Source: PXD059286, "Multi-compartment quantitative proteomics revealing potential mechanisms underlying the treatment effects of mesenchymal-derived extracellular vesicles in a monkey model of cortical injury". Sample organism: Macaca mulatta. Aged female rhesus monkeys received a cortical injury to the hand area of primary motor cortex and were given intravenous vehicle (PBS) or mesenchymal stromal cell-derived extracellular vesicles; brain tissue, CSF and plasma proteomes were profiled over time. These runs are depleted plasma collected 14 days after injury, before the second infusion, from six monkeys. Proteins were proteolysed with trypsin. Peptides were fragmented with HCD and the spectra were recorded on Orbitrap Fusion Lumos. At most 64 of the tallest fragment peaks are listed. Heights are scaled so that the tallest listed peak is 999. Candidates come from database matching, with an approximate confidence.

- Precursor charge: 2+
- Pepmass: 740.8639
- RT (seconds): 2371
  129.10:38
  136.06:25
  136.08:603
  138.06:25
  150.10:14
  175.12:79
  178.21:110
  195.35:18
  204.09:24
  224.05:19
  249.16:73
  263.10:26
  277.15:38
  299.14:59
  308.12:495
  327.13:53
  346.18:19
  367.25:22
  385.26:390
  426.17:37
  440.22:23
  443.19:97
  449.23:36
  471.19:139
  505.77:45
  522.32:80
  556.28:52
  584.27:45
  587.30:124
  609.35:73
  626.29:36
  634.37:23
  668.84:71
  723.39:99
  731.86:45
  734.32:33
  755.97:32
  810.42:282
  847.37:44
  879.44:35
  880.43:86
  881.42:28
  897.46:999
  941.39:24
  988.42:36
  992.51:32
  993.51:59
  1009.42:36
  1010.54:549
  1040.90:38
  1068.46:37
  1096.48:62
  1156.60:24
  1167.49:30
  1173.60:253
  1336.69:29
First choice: SGYYLSSNSHPLR [very strong]
Chemical formula: C65H97N19O21 | Calculated monoisotopic mass: 1479.7106 Da | Error: +1.8 ppm | Precursor neutral mass: 1479.713 Da | Stretches of unproven order: S1-G2, P11-L12
Assigned peaks: 136.08 is Imm-Y; 175.12 is y(1)+; 249.16 is internal YL-CO; 277.15 is internal YL; 299.14 is internal YY-CO; 308.12 is b(3)+; 327.13 is internal YY; 367.25 is y(3)-H2O+; 385.26 is y(3)+; 440.22 is internal YYL; 443.19 is a(4)+; 449.23 is y(8)++; 471.19 is b(4)+; 505.77 is y(9)++; 522.32 is y(4)+; 556.28 is a(5)+; 584.27 is b(5)+; 587.30 is y(10)++; 609.35 is y(5)+; 668.84 is y(11)++; 723.39 is y(6)+; 731.86 is p-H2O++; 810.42 is y(7)+; 879.44 is y(8)-H2O+; 880.43 is y(8)-NH3+; 897.46 is y(8)+; 993.51 is y(9)-NH3+; 1010.54 is y(9)+; 1096.48 is b(10)+; 1173.60 is y(10)+